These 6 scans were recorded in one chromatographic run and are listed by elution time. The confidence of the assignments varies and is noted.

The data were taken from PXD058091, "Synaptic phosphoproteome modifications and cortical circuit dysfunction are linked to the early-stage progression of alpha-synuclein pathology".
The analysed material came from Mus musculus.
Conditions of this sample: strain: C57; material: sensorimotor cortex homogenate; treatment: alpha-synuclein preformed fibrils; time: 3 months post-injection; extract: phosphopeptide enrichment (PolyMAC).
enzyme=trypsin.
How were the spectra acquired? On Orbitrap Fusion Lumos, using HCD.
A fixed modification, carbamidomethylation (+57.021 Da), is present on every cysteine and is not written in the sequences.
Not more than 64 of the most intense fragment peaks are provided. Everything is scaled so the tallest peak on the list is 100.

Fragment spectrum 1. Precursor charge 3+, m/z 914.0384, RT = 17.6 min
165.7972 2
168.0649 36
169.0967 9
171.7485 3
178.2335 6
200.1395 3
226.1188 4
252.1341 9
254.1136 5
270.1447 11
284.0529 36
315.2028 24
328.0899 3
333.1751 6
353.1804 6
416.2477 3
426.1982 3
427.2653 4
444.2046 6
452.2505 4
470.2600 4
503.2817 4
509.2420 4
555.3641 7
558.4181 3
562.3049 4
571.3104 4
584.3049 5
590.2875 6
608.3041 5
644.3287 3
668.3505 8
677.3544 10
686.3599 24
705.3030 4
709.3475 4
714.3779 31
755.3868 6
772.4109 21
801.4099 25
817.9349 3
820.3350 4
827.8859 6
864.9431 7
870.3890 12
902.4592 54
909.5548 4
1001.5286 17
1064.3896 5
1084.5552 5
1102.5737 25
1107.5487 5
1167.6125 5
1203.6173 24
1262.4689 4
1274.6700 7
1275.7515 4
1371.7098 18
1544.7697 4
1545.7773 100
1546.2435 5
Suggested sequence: KNLAKPGVTS[+79.9663]TSDS[+79.9663]EDEDDQEGEK at M+1 - outside chance / KNLAKPGVTSTS[+79.9663]DS[+79.9663]EDEDDQEGEK at M+1 - outside chance / KNLAKPGVTST[+79.9663]SDS[+79.9663]EDEDDQEGEK at M+1 - outside chance / KNLAKPGVTS[+79.9663]TS[+79.9663]DSEDEDDQEGEK at M+1 - outside chance
Observed mass: 2739.093 Da (M+1 peak)
Fragment ions, assuming the first: 333.1751 -> y3 | 590.2875 -> y5 | 705.3030 -> y6 | 820.3350 -> y7 | 1064.3896 -> y9 | 427.2653 -> b4 | 555.3641 -> b5 | 909.5548 -> b9 | 444.2046 -> y4-H2O | 1262.4689 -> y11-H3PO4 | 226.1188 -> b2-NH3

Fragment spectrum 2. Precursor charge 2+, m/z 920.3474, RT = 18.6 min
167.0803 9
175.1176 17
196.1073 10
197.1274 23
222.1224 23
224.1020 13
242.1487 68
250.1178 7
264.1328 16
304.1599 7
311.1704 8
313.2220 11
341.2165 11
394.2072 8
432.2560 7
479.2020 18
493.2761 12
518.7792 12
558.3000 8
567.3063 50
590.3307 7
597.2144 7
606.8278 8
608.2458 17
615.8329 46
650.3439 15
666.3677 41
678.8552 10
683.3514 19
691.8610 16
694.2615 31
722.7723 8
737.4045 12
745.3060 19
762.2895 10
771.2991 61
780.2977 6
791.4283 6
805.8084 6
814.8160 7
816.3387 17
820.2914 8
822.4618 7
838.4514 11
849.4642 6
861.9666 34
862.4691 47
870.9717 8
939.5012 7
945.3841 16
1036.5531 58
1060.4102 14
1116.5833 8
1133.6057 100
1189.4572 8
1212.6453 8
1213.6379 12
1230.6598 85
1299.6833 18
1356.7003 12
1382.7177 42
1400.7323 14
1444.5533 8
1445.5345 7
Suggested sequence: LSPGS[+79.9663]EEDEAHEGCSR - secure
Modified residues: phosphorylation on S5 | Molecular formula: C68H107N22O34PS | Calculated monoisotopic mass: 1838.6778 Da | Precursor error: +1.3 ppm | Intensity explained: 20% | Bonds covered: 9 of 15 | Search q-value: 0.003 | Organism: Mus musculus | Observed mass: 1838.680 Da | Termini: one end was not made by the enzyme
Fragment ions: 175.1176 -> y1 | 479.2020 -> y4 | 608.2458 -> y5 | 745.3060 -> y6 | 816.3387 -> y7 | 945.3841 -> y8 | 1060.4102 -> y9 | 1189.4572 -> y10 | 820.2914 -> y14^2 | 694.2615 -> y12-H3PO4^2 | 1444.5533 -> y13-H3PO4 | 722.7723 -> y13-H3PO4^2 | 771.2991 -> y14-H3PO4^2 | 814.8160 -> y15-H3PO4^2

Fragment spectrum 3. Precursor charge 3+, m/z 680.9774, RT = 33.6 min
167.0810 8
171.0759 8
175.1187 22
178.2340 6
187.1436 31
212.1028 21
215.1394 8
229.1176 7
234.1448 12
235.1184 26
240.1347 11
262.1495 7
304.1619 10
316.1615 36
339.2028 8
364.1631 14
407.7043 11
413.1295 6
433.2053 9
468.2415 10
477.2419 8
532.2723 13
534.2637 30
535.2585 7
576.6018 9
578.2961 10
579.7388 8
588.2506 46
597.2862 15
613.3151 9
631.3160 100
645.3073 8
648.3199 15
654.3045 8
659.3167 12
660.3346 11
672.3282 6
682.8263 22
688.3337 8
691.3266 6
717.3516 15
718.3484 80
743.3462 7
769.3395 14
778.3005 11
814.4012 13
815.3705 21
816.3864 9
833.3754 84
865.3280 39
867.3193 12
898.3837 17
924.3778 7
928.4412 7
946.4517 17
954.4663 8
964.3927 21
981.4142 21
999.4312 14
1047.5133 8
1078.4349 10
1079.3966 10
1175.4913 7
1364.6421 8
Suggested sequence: TLPHEPPSEAS[+79.9663]PGQVEER at M+1 - probable
Modified residues: phosphorylation on S11 | Molecular formula: C83H131N24O34P | Calculated monoisotopic mass: 2038.8997 Da | Intensity explained: 30% | Bonds covered: 10 of 17 | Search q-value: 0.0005 | Organism: Mus musculus | Observed mass: 2039.910 Da (M+1 peak)
Fragment ions: 175.1187 -> y1 | 304.1619 -> y2 | 433.2053 -> y3 | 532.2723 -> y4 | 660.3346 -> y5 | 717.3516 -> y6 | 814.4012 -> y7 | 407.7043 -> y7^2 | 981.4142 -> y8 | 215.1394 -> b2 | 578.2961 -> b5 | 964.3927 -> y8-NH3 | 954.4663 -> y9-H3PO4 | 1364.6421 -> y13-H3PO4 | 682.8263 -> y13-H3PO4^2 | 187.1436 -> a2 | 364.1631 -> int. PHE | 718.3484 -> y6+i

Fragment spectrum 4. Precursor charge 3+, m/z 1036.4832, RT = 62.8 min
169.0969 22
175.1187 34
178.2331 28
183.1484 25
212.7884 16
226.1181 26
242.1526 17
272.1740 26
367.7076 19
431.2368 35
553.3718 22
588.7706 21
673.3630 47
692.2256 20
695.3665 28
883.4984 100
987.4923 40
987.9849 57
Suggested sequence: LPPSTQAPSVNGVCTDTDS[+79.9663]SQPLLEQQR at M+2 - outside chance / LPPSTQAPSVNGVCTDTDSS[+79.9663]QPLLEQQR at M+2 - outside chance / LPPSTQAPSVNGVCTDT[+79.9663]DSSQPLLEQQR at M+2 - outside chance / LPPSTQAPS[+79.9663]VNGVCTDTDSSQPLLEQQR at M+2 - outside chance
Observed mass: 3106.428 Da (M+2 peak)
Fragment ions, assuming the first: 175.1187 -> y1 | 431.2368 -> y3 | 673.3630 -> y5 | 883.4984 -> y7 | 695.3665 -> b7 | 183.1484 -> a2 | 169.0969 -> int. AP | 226.1181 -> int. QP

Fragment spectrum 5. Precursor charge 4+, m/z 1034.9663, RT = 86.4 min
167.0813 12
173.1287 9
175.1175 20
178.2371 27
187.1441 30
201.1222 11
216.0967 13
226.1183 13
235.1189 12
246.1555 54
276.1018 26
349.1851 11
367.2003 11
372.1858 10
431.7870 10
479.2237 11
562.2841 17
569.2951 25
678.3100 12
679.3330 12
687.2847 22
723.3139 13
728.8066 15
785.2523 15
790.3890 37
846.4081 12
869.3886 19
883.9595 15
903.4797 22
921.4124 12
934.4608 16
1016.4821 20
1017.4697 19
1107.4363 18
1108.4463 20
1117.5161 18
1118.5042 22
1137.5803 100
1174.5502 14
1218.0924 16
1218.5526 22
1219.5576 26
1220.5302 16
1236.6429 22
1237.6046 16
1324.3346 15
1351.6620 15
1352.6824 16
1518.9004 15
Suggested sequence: EPSGNHT[+79.9663]PPQLS[+79.9663]PSLSQSTYTTGGSLDVPHIIMQGDAR at M+1 - outside chance / EPSGNHTPPQLS[+79.9663]PSLSQS[+79.9663]TYTTGGSLDVPHIIMQGDAR at M+1 - outside chance / EPS[+79.9663]GNHT[+79.9663]PPQLSPSLSQSTYTTGGSLDVPHIIMQGDAR at M+1 - outside chance / EPSGNHTPPQLS[+79.9663]PSLS[+79.9663]QSTYTTGGSLDVPHIIMQGDAR at M+1 - outside chance
Observed mass: 4135.836 Da (M+1 peak)
Fragment ions, assuming the first: 175.1175 -> y1 | 246.1555 -> y2 | 790.3890 -> y7 | 903.4797 -> y8 | 1137.5803 -> y10 | 569.2951 -> y10^2 | 1236.6429 -> y11 | 1351.6620 -> y12 | 883.9595 -> y17^2 | 934.4608 -> y18^2 | 785.2523 -> b7-H2O | 1107.4363 -> b10-H2O | 1220.5302 -> b11-H2O | 216.0967 -> int. TGG | 1108.4463 -> b10-H2O+i

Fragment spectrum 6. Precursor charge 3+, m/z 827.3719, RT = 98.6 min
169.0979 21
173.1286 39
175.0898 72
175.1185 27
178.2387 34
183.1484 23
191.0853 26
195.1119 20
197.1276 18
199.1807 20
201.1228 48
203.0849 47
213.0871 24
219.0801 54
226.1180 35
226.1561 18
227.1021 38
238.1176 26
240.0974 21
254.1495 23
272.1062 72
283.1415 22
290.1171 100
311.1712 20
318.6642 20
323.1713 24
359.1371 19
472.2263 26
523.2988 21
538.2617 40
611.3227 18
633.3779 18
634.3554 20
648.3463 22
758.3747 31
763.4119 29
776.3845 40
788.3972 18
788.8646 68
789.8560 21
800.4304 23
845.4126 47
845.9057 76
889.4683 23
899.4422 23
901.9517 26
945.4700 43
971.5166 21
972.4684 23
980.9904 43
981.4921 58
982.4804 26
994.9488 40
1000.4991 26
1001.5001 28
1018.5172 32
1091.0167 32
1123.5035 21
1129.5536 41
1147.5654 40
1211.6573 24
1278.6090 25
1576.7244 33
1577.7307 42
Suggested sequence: AMSMASILT[+79.9663]NTMEELEESRQK at M+1 - favoured / AMSMASILTNT[+79.9663]MEELEESRQK at M+1 - outside chance
Organism: Mus musculus | Observed mass: 2479.094 Da (M+1 peak)
Fragment ions, assuming the first: 776.3845 -> y6 | 889.4683 -> y7 | 1018.5172 -> y8 | 1147.5654 -> y9 | 1278.6090 -> y10 | 203.0849 -> b2 | 290.1171 -> b3 | 758.3747 -> y6-H2O | 1000.4991 -> y8-H2O | 1001.5001 -> y8-NH3 | 1129.5536 -> y9-H2O | 1576.7244 -> y13-H3PO4 | 788.8646 -> y13-H3PO4^2 | 845.4126 -> y14-H3PO4^2 | 901.9517 -> y15-H3PO4^2 | 945.4700 -> y16-H3PO4^2 | 980.9904 -> y17-H3PO4^2 | 272.1062 -> b3-H2O | 175.0898 -> a2 | 981.4921 -> y17-H3PO4^2+i | 1577.7307 -> y13-H3PO4+i